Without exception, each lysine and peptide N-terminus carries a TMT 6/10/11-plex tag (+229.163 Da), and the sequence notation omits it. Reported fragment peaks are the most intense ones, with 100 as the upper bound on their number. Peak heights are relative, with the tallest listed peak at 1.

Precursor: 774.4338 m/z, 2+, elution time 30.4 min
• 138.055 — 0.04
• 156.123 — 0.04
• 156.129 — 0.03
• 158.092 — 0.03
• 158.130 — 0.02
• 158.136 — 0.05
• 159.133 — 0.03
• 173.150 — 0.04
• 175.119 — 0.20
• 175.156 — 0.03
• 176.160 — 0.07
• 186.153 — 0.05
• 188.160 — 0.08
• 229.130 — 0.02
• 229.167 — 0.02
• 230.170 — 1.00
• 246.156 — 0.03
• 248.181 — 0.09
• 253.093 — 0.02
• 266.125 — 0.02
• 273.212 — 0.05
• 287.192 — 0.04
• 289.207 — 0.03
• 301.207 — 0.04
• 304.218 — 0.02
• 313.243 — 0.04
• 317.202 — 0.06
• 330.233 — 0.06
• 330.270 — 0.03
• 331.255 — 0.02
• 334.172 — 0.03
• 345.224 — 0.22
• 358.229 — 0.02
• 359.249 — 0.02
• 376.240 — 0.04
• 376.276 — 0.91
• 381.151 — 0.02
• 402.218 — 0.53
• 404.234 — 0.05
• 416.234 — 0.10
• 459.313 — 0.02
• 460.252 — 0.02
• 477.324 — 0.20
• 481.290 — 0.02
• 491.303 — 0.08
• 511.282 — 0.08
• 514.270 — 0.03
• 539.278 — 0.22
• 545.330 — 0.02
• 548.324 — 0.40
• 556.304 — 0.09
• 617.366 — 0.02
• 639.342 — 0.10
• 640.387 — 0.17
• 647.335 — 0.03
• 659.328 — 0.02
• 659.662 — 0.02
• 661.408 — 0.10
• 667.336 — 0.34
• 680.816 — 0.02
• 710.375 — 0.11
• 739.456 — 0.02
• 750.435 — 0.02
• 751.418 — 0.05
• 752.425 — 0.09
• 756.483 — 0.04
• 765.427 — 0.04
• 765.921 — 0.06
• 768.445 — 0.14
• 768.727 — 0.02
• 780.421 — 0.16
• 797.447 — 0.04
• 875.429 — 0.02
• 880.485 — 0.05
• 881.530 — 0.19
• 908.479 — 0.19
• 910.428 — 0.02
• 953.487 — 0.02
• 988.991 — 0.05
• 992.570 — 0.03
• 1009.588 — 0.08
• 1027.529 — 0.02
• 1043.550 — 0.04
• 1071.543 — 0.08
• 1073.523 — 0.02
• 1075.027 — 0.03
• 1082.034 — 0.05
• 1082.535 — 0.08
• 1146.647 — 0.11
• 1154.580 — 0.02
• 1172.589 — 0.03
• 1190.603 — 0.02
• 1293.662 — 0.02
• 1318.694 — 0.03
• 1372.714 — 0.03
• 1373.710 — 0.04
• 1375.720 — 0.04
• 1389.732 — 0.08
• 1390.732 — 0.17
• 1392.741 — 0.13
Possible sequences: {"GDHQLQYTK": "near certain, 99%"}
Formula: C63[13C]8H112N16[15N]2O20
Mass error: +1.4 ppm
Bond coverage: 8 of 8
Protein's organism: Drosophila melanogaster
Fragment matches: {"230.170": "cleaved tag", "253.093": "int. DH", "266.125": "int. HQ", "287.192": "b1", "334.172": "b4^2", "359.249": "y1-17", "376.276": "y1", "381.151": "int. DHQ", "402.218": "b2", "459.313": "y2-18", "477.324": "y2", "511.282": "a3", "539.278": "b3", "639.342": "a4", "640.387": "y3", "667.336": "b4", "750.435": "y4-18", "751.418": "y4-17", "752.425": "a5", "765.427": "p-18^2", "765.921": "p-17^2", "768.445": "y4", "780.421": "b5", "880.485": "a6", "881.530": "y5", "908.479": "b6", "992.570": "y6-17", "1009.588": "y6", "1043.550": "a7", "1071.543": "b7", "1146.647": "y7", "1154.580": "b8-18", "1172.589": "b8"}

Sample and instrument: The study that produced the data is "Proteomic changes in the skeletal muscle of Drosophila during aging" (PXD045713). organism=Drosophila melanogaster. Recorded for this sample: run type: fraction series; strain: w1118; material: thorax (skeletal muscle), male; mixed conditions: age 1 week and 8 weeks; fraction: 15. The digestion used trypsin. Instrument: Orbitrap Fusion, HCD.